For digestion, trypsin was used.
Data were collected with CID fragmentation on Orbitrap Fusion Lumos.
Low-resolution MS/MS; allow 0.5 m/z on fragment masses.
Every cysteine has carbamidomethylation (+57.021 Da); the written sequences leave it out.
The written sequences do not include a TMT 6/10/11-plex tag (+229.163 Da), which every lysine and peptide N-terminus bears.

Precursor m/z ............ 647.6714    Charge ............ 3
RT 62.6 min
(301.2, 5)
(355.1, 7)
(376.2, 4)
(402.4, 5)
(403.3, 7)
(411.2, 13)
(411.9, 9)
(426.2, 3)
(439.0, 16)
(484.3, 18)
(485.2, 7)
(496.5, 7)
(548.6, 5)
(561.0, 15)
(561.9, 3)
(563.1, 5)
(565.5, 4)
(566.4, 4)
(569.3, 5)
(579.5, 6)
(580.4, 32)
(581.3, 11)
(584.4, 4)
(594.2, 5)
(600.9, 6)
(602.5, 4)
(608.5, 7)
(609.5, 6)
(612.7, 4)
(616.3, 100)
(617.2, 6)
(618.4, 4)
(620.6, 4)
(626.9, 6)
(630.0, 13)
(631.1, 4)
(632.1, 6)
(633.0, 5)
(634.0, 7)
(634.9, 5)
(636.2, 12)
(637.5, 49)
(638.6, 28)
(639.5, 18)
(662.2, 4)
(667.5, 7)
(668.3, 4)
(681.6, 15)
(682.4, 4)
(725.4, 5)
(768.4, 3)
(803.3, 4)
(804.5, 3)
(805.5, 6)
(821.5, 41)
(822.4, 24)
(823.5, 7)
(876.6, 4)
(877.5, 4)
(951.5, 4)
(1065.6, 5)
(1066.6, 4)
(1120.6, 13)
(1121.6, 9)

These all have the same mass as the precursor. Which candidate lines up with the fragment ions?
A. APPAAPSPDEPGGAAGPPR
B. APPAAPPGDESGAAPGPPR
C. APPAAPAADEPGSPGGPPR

Best fit: C
The matched b and y ions number 8 for A, 5 for B and 13 for C.

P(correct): 99%
Assignments: b5 (637.5), y9 (821.5), y6 (580.4), y9 isotope (822.4), b8 2+ (439.0), b10 2+ (561.0), b13 2+ (681.6), y9 2+ (411.2), b10 (1120.6), y6 isotope (581.3), b10 isotope (1121.6), y7 (667.5), b7 (805.5), y11 (1065.6), b1 (301.2), b4 (566.4), b8 (876.6), y11 isotope (1066.6), y7 isotope (668.3), y4 (426.2)